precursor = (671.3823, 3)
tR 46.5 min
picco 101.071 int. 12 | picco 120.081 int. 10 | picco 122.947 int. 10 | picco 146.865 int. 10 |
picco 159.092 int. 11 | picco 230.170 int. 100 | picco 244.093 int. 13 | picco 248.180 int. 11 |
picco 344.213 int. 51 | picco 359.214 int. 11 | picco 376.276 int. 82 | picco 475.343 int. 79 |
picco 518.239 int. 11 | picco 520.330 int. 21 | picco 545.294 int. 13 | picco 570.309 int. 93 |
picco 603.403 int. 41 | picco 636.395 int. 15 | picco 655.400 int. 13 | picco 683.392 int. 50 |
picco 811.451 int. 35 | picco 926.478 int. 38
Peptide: (+229.16)-NPEIQDEQLLQVK(+229.16) (0.99)
Calculated monoisotopic mass: 2011.1356 Da
Share of listed intensity explained: 83%
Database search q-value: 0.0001
From protein: Microsomal triglyceride transfer protein large subunit (mttp, A0A0R4IVV0)
Species: Danio rerio
Marked peaks:
* 230.17 = cleaved tag
* 570.31 = b3
* 376.28 = y1
* 475.34 = y2
* 344.21 = b1
* 683.39 = b4
* 603.40 = y3
* 926.48 = b6
* 811.45 = b5
* 655.40 = a4
* 244.09 = internal-QD
* 101.07 = immonium Q

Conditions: The origin of the sample is Danio rerio. Recorded for this sample: material: liver; time: 21 days exposure. Proteolysis: trypsin. Acquisition was done on Q Exactive.